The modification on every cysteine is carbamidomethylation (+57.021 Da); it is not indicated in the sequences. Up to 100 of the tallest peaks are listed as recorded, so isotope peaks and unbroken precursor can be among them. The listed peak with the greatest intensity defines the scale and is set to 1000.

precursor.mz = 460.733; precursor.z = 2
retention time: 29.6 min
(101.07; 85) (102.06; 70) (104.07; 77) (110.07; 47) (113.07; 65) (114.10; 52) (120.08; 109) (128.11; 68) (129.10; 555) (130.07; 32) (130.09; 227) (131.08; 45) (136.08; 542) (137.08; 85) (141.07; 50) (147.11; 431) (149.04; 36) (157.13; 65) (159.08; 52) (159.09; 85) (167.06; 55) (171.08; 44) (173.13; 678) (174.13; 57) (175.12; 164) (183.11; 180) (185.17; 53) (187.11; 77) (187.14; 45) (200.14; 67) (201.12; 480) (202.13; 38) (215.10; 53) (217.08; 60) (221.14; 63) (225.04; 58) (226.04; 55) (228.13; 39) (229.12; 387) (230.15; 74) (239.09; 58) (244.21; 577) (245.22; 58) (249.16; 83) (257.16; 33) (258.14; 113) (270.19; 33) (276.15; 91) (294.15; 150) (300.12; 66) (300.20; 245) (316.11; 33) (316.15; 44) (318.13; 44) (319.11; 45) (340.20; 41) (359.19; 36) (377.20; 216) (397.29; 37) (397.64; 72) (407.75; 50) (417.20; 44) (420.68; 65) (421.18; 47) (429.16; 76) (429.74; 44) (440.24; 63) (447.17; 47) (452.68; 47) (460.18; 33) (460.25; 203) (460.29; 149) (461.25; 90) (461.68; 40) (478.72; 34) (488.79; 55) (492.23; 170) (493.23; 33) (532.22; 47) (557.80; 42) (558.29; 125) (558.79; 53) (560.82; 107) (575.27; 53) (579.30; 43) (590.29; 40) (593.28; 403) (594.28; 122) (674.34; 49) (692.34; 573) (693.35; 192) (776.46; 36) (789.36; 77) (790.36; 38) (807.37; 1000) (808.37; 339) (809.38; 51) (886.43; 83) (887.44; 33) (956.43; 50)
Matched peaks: y1 +K (147.11); y2 +E (276.15); y3 +T (377.20); y4 +D (492.23); y5 +T (593.28); y6 +V (692.34); y7 +D (807.37); b2 +ID (229.12); y1-H2O (129.10); y1-NH3 (130.09); y2-H2O (258.14); y3-H2O (359.19); y5-H2O (575.27); y6-H2O (674.34); y7-H2O (789.36); a2 (201.12); TDT-H2O internal (300.12); DVT internal (316.15); TDT internal (318.13); VTDT internal (417.20); TDTE internal (447.17); imm E (102.06); a2 isotope (202.13); y4 isotope (493.23); y5 isotope (594.28); y6 isotope (693.35); y7 isotope (808.37); y7 2nd isotope (809.38)
Putative peptide: IDVTDTEK (confidence 99%)
Modifications: none | Elemental formula: C38H65N9O17 | Calculated monoisotopic mass: 919.4498 Da | Explained intensity: 48% | Protein's organism: Entamoeba histolytica

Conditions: Biological source: Entamoeba histolytica HM-1:IMSS. Recorded for this sample: strain: HM-1:IMSS; material: trophozoites; genotype: empty vector (pEhEx-HA mock); treatment: DSP crosslinking; medium: BIS medium; extract: anti-HA co-immunoprecipitation eluate. Protease used: trypsin. The spectra were recorded on Orbitrap Fusion Lumos.